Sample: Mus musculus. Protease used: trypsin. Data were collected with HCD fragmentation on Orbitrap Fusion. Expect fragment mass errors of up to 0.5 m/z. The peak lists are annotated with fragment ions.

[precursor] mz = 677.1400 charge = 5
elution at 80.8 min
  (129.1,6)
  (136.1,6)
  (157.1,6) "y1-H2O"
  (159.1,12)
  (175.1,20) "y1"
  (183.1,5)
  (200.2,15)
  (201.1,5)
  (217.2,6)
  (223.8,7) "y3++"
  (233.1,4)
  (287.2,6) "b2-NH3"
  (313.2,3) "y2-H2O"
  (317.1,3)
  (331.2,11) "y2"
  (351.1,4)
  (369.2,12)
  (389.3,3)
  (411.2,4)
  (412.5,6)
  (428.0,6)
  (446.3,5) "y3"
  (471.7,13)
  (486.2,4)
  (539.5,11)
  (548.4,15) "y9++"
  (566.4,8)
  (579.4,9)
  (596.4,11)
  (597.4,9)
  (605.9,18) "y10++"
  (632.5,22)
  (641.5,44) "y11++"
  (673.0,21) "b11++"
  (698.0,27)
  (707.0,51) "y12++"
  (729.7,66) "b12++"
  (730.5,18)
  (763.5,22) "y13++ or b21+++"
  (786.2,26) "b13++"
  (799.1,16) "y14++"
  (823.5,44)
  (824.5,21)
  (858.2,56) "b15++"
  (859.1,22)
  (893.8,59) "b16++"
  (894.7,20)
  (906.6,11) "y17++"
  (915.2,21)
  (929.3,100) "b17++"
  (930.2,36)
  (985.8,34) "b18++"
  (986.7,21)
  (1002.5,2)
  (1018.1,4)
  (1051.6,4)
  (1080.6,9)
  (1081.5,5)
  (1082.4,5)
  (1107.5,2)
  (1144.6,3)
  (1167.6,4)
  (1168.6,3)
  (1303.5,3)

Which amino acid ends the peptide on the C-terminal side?
Arginine [R].

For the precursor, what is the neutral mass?
Mass (neutral) 3380.664 Da, computed as (m/z − 1.00728) × 5.

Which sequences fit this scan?
FRPSLEERLESIISGAALMADSSCTRDDRR
How sure: near certain
Next best: none close

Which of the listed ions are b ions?
b11, b12, b13, b15, b16, b17 and b18.

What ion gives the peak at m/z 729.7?
Assignment for m/z 729.7: b12++, i.e. the first 12 residues (FRPSLEERLESI), charge 2+.